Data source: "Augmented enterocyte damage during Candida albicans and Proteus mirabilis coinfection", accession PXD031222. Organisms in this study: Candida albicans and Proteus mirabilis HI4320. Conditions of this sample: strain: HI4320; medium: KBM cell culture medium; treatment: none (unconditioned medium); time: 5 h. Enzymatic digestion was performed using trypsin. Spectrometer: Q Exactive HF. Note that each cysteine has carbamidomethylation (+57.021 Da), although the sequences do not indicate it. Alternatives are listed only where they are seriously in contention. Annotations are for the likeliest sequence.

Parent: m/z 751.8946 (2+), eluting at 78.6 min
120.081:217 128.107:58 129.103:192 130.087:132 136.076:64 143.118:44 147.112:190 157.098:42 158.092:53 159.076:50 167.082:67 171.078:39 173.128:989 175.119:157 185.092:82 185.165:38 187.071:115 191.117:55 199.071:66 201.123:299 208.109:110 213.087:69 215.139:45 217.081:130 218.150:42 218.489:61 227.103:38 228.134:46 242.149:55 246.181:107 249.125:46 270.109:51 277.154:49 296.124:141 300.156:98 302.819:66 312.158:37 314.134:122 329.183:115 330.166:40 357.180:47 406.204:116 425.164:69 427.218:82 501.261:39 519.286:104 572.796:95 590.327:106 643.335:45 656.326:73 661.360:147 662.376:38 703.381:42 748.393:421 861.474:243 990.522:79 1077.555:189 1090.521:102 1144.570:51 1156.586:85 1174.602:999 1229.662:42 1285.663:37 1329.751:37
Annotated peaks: 175.12 y1, 406.20 y4, 519.29 y5, 590.33 y6, 661.36 y7, 748.39 y8, 861.47 y9, 990.52 y10, 1077.56 y11, 1174.60 y12, 201.12 b2, 329.18 b3, 158.09 y1-NH3, 1156.59 y12-H2O, 312.16 b3-NH3, 173.13 a2, 157.10 int PS-CO, 159.08 int SA, 167.08 int PS-H2O, 185.09 int PS, 199.07 int SE-H2O, 217.08 int SE, 242.15 int IQ, 296.12 int PSE-H2O, 314.13 int PSE, 330.17 int SEL, 427.22 int PSEL
Best candidate: SIQPSELSAALGSSR
Chance of being right: 99%
Elemental formula: C62H107N19O24; Monoisotopic mass: 1501.7736 Da; Error: +0.7 ppm; Explained intensity: 65%; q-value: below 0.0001; Protein match: MarR-family transcriptional regulator (emrR, B4EUY8); Protein's organism: Proteus mirabilis; Observed mass: 1501.775 Da; Stretches of unproven order: S1-I2, G12-S14